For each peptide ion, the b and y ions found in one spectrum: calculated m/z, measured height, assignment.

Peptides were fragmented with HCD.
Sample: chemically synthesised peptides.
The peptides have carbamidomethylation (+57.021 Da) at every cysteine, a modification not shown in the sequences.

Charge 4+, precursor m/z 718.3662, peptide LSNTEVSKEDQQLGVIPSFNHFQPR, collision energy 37
175.119	30 = y1
201.123	120 = b2
272.172	150 = y2
315.166	30 = b3
342.682	50 = y5++
399.704	30 = y6++
400.230	80 = y3
416.214	40 = b4
473.238	50 = y7++
516.754	100 = y8++
545.257	30 = b5
547.299	180 = y4
565.281	769 = y9++
616.294	20 = b11++
621.823	120 = y10++
644.325	10 = b6
680.323	20 = b12++
684.358	150 = y5
699.867	40 = y12++
756.410	10 = y13++
798.401	130 = y6
899.449	10 = b24+++
945.469	70 = y7
1032.501	120 = y8
1103.521	20 = b10
1129.554	999 = y9
1231.580	10 = b11
1242.638	80 = y10
1341.706	10 = y11
1398.728	60 = y12
1511.812	10 = y13

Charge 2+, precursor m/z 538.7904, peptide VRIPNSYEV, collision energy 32
118.086	340 = y1
247.129	90 = y2
256.177	170 = b2
290.682	40 = b5++
334.198	120 = b6++
369.261	190 = b3
415.730	20 = b7++
466.314	10 = b4
480.251	30 = b8++
580.357	340 = b5
667.389	999 = b6
708.320	30 = y6
821.404	10 = y7
830.452	779 = b7
959.495	609 = b8
977.505	10 = y8

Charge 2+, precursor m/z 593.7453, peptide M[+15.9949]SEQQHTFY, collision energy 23
182.081	500 = y1
235.075	380 = b2
329.150	320 = y2
364.117	170 = b3
379.150	20 = b6++
429.674	310 = b7++
476.712	30 = y7++
492.176	80 = b4
503.208	999 = b8++
520.228	20 = y8++
567.256	190 = y4
620.234	70 = b5
695.315	140 = y5
757.293	100 = b6
823.373	240 = y6
858.341	290 = b7
952.416	320 = y7
1005.409	220 = b8
1039.448	220 = y8

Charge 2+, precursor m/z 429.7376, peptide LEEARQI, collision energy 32
132.102	20 = y1
243.134	230 = b2
260.160	20 = y2
416.262	50 = y3
487.299	320 = y4
599.315	70 = b5
616.341	999 = y5
727.373	120 = b6
745.384	599 = y6

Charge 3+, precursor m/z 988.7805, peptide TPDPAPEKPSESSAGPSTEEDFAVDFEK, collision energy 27
147.113	100 = y1
199.108	200 = b2
276.155	110 = y2
314.135	739 = b3
411.187	50 = b4
423.224	260 = y3
482.225	529 = b5
538.251	480 = y4
575.275	30 = b11++
618.791	60 = b12++
637.319	200 = y5
662.307	120 = b13++
665.296	30 = y11++
697.825	170 = b14++
708.356	360 = y6
708.812	50 = y12++
726.336	310 = b15++
757.338	999 = y13++
774.862	50 = b16++
785.849	519 = y14++
818.378	100 = b17++
821.368	110 = y15++
836.415	150 = b8
855.425	250 = y7
864.884	40 = y16++
868.902	50 = b18++
908.400	20 = y17++
933.424	120 = b19++
970.452	440 = y8
997.945	50 = b20++
1020.500	30 = b10
1055.458	110 = b21++
1064.963	120 = y20++
1099.494	430 = y9
1129.011	80 = y21++
1149.542	80 = b11
1164.511	70 = b23++
1193.532	20 = y22++
1214.045	40 = b24++
1228.537	330 = y10
1236.574	90 = b12
1242.058	320 = y23++
1271.559	60 = b25++
1277.577	80 = y24++
1323.606	140 = b13
1326.103	480 = y25++
1329.584	310 = y11
1383.617	120 = y26++
1394.643	320 = b14
1416.617	150 = y12
1451.665	370 = b15
1513.669	410 = y13
1570.691	270 = y14
1641.728	70 = y15
1815.792	30 = y17

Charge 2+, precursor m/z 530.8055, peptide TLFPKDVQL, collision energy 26
132.102	170 = y1
215.139	999 = b2
260.160	40 = y2
350.205	40 = y6++
362.207	180 = b3
401.229	10 = b7++
423.740	230 = y7++
465.258	40 = b8++
602.351	60 = y5
699.404	979 = y6
702.382	30 = b6
801.451	170 = b7
846.472	949 = y7
929.509	180 = b8

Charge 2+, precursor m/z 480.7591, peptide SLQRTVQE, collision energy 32
148.060	307 = y1
201.123	277 = b2
276.119	123 = y2
293.669	77 = b5++
485.283	246 = b4
586.331	369 = b5
632.336	246 = y5
685.399	707 = b6
760.395	999 = y6
813.458	307 = b7

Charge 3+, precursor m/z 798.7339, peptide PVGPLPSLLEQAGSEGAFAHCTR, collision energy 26
175.119	60 = y1
197.128	200 = b2
254.150	130 = b3
396.185	30 = y6++
436.197	80 = y3
460.214	80 = y8++
464.287	210 = b5
524.735	20 = y9++
568.251	20 = y10++
573.256	90 = y4
596.762	80 = y11++
632.280	100 = y12++
644.293	360 = y5
696.310	40 = y13++
760.831	30 = y14++
761.456	60 = b8
791.362	100 = y6
817.373	120 = y15++
862.399	60 = y7
873.915	50 = y16++
874.540	60 = b9
917.431	30 = y17++
919.420	170 = y8
965.957	769 = y18++
980.002	20 = b20++
1003.582	90 = b10
1022.499	70 = y19++
1071.026	200 = y20++
1099.537	999 = y21++
1131.641	60 = b11
1135.495	60 = y10
1149.071	120 = y22++
1192.516	140 = y11
1259.699	20 = b13
1263.553	80 = y12